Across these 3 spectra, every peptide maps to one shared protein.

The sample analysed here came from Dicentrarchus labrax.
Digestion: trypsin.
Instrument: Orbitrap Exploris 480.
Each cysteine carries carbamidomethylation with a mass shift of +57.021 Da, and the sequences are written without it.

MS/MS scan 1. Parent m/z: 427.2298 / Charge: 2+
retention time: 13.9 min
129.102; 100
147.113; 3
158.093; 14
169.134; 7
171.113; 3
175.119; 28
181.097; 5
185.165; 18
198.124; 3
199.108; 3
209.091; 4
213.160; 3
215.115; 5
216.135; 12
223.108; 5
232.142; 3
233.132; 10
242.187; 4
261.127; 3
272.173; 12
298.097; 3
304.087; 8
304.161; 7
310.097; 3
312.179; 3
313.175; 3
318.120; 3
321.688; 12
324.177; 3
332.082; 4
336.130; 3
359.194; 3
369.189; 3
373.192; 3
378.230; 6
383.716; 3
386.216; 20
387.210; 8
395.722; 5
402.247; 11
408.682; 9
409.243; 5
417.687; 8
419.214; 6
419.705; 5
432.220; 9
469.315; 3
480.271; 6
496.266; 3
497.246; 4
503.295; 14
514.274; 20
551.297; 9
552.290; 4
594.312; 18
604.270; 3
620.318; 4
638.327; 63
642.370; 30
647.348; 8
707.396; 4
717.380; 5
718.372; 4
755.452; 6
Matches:
1) SKSYNVR | strong, 90%
Annotation: 638.327 y5, 175.119 y1, 158.093 y1-17, 216.135 b2, 551.297 y4, 620.318 y5-18, 198.124 b2-18, 199.108 b2-17, 383.716 y6^2+

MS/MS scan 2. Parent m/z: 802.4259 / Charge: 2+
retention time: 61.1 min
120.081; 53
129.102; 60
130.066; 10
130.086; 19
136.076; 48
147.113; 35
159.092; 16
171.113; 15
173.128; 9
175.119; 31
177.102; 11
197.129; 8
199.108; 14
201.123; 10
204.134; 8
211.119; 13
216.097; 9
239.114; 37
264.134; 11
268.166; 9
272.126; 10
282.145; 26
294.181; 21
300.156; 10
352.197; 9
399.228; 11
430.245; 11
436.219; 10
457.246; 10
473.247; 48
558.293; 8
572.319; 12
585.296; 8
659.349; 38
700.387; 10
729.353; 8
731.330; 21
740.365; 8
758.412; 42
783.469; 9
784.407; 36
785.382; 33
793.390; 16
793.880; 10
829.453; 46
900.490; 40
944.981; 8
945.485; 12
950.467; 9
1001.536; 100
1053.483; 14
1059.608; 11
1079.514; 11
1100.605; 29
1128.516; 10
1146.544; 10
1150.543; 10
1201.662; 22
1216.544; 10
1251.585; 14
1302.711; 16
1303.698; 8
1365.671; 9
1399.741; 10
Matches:
1) GFPTTVTAAVSVPSNR | very strong, 99%
Annotation: 1001.536 y10, 120.081 imm(F), 473.247 y4, 829.453 y8, 758.412 y7, 900.490 y9, 659.349 y6, 175.119 y1, 1100.605 y11, 282.145 internal PTT-18, 1201.662 y12, 1302.711 y13, 171.113 internal AV, 199.108 internal PT, 572.319 y5, 945.485 b10, 177.102 a2, 700.387 y14^2+, 300.156 internal PTT, 1399.741 y14, 201.123 internal TV, 173.128 internal TV-28, 585.296 b6-18, 197.129 internal VP

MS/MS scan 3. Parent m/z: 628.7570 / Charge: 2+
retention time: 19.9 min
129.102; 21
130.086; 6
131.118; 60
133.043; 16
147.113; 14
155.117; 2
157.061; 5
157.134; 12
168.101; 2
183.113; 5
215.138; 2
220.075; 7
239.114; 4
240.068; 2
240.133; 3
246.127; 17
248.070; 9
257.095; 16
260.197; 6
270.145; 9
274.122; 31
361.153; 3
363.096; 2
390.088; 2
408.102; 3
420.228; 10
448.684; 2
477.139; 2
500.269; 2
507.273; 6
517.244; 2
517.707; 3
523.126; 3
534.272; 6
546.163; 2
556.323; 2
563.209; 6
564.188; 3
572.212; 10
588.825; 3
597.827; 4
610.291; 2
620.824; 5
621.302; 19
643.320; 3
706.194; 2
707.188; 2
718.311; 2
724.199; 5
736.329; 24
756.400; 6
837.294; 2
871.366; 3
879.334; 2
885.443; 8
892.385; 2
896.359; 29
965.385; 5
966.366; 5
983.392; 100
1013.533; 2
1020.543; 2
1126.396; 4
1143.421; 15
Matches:
1) LCSCDSNCIK | very strong, 99%
Annotation: 983.392 y8, 274.122 b2, 896.359 y7, 736.329 y6, 129.102 y1-18, 621.302 y5, 246.127 a2, 133.043 imm(C(cam)), 1143.421 y9, 147.113 y1, 572.212 y9^2+, 420.228 y3, 248.070 internal CS, 220.075 internal CS-28, 130.086 y1-17, 260.197 y2, 534.272 y4, 563.209 y9-18^2+, 966.366 y8-17, 965.385 y8-18, 1126.396 y9-17, 361.153 b3, 408.102 internal CSC, 523.126 internal CSCD, 879.334 y7-17, 448.684 y7^2+, 363.096 internal SCD, 477.139 internal CDSN, 390.088 internal CSC-18, 517.244 y4-17, 837.294 b7

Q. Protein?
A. Proteoglycan 4b (prg4b, A0A8C4IS11).

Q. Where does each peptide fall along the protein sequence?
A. LCSCDSNCIK (78-87), GFPTTVTAAVSVPSNR (674-689), SKSYNVR (702-708).

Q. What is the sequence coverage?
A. That is 33 of 737 residues, so 4%.